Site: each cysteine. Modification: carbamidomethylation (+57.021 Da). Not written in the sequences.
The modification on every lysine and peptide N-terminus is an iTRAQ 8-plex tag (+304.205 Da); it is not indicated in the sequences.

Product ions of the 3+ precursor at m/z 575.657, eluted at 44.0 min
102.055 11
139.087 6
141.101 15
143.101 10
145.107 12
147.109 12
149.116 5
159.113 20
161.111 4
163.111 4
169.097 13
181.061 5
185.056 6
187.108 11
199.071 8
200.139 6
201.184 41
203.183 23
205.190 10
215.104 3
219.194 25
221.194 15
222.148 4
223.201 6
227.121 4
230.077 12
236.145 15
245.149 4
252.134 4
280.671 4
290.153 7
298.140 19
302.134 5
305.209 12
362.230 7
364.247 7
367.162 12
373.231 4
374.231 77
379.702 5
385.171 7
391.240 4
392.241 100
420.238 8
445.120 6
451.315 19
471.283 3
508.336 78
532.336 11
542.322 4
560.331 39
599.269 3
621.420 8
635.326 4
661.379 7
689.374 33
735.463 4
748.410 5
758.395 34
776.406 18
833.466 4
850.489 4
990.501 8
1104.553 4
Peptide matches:
* SPAESVDNLGK | firm, 99%
Modifications: only the fixed ones; Share of listed intensity explained: 58%; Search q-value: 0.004; Stretches of unproven order: P2-A3
Explained peaks: 451.32: y(1); 508.34: y(2); 621.42: y(3); 735.46: y(4); 850.49: y(5); 392.24: b(1); 560.33: b(3); 689.37: b(4); 776.41: b(5); 990.50: b(7); 833.47: y(5)-NH3; 471.28: b(2)-H2O; 542.32: b(3)-H2O; 758.40: b(5)-H2O; 364.25: a(1); 532.34: a(3); 661.38: a(4); 748.41: a(5); 141.10: internal PA-CO; 159.11: internal SV-CO; 169.10: internal PA; 187.11: internal SV; 215.10: internal VD; 230.08: internal DN; 298.14: internal PAE; 302.13: internal SVD; 385.17: internal PAES; 599.27: internal PAESVD; 102.06: imm. E; 305.21: tag ion

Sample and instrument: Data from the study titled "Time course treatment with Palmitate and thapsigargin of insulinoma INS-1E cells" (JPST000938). Taxon: Rattus rattus. Sample conditions: material: INS-1E insulinoma cells; strain: INS-1E. The protease here was trypsin. Recorded with HCD fragmentation (instrument: LTQ Orbitrap Velos).